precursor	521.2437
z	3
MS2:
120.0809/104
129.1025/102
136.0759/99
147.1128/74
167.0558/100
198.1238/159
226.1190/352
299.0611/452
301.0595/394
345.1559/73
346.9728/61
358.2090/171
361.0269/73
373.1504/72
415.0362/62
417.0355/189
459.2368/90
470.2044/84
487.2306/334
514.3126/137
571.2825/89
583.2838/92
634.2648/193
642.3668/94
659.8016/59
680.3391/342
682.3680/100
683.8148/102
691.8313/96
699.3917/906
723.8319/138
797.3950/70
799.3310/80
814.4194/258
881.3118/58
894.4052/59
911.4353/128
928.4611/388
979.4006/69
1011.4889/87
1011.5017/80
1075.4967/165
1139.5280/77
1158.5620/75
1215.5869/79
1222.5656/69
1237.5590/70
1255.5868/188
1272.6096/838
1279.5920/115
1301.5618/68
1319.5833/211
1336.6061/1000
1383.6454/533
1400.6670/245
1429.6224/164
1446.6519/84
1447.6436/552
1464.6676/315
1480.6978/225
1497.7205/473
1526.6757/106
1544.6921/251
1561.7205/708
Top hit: PQGGFM[Oxidation]NDGQRPNK
Confidence in the match: near certain, 99%
Could also be: none found
Explained intensity: 64%; Measured neutral mass: 1560.709 Da; Order taken from the database: none
What each peak is:
ion	m/z
imm F	120.08
y1-18	129.10
y1	147.11
a2	198.12
b2	226.12
y3	358.21
a5	459.24
b5-17	470.20
b5	487.23
y4	514.31
b6	634.26
y5	642.37
y12-18(2+)	659.80
y6-17	682.37
y6	699.39
y13-18(2+)	723.83
y7-17	797.40
y7	814.42
y8-17	911.44
y8	928.46
y9-64	1011.50
y9	1075.50
y10-64	1158.56
y11-64	1215.59
y10	1222.57
y12-64	1272.61
y11	1279.59
b12	1301.56
y12-17	1319.58
y12	1336.61
y13-64	1400.67
y13-18	1446.65
y13-17	1447.64
y13	1464.67
precursor	1561.72

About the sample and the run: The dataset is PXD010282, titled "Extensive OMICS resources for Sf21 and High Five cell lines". The study covers Spodoptera frugiperda and Trichoplusia ni. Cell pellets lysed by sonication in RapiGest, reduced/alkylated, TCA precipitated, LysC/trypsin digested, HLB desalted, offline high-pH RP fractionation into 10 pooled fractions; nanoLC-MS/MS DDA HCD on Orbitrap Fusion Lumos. Recorded for this sample: strain: High Five; material: cells; extract: tryptic peptides, high pH reversed-phase prefractionated; method: MaxQuant Andromeda peak list, HCD FTMS. The sample was digested using trypsin. These are deconvoluted peaks, so an ion of higher charge, the precursor included, can appear at its 1+ m/z.